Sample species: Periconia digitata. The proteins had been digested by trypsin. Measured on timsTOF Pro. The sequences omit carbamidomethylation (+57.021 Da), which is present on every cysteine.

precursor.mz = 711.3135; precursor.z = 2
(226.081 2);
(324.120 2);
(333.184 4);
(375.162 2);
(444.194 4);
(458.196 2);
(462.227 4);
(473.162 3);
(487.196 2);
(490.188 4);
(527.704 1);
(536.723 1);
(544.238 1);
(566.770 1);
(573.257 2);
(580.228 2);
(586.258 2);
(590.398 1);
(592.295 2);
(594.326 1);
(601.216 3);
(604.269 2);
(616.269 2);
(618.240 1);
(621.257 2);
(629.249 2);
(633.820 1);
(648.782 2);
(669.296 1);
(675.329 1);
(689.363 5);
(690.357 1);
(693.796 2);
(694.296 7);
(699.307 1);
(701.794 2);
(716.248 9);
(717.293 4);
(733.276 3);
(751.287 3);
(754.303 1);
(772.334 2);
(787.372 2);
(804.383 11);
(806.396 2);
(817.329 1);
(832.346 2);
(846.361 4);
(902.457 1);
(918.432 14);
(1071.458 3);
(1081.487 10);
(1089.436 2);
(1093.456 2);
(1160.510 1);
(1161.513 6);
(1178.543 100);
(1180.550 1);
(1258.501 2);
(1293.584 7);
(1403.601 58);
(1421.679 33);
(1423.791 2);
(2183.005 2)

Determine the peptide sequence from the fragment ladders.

With a charge of 2+, the precursor at m/z 711.3135 amounts to 1420.612 Da as a neutral molecule.

y series (read from the C-terminus; start 19.018, water plus a proton):
y? 462.227: +443.209 = residues left unassigned
y? 689.363: +227.136 = a gap that may be A + R, or L/I + N, or Q + V (this step gives no order)
y? 804.383: +115.020 = D
y? 918.432: +114.049 = N
y? 1081.487: +163.055 = Y
y? 1178.543: +97.056 = P
y? 1293.584: +115.041 = D
How far from the last y ion to MH+? 128.04 = Q

b series | from N-terminus | start H+ (1.007):
b? 618.240: +617.233 = residues left unassigned
b? 733.276: +115.036 = D
b? 832.346: +99.070 = V
b? 1089.436: +257.090 = a gap that may be C(+57.02) + P, or E + Q (this step gives no order)
Subtract the last b ion from the whole peptide (MH+, less water): 314.17 = a gap that may be K + W (this step gives no order)

The complement of y 462.227 lies 128.05 from b 832.346: Q
The complement of y 462.227 lies 129.04 from b 1089.436: E

Putting the steps together: QDPYNDVQE[314.17 Da]. This is not a full sequence.

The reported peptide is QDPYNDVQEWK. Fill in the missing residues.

314.17 = WK (calculated 314.174)
Whole peptide: calculated 1420.626 Da, measured 1420.612.

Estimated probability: 99%
Peaks accounted for: 462.227 y3 +EWK | 689.363 y5 +VQ | 804.383 y6 +D | 918.432 y7 +N | 1081.487 y8 +Y | 1178.543 y9 +P | 1293.584 y10 +D | 618.240 b5 | 733.276 b6 +D | 832.346 b7 +V | 1089.436 b9 +QE | 573.257 y4-NH3 | 787.372 y6-NH3 | 1161.513 y9-NH3 | 226.081 b2-H2O | 324.120 b3-NH3 | 601.216 b5-NH3 | 716.248 b6-NH3 | 1071.458 b9-H2O | 1258.501 b10-NH3 | 375.162 int PYN | 490.188 int DPYN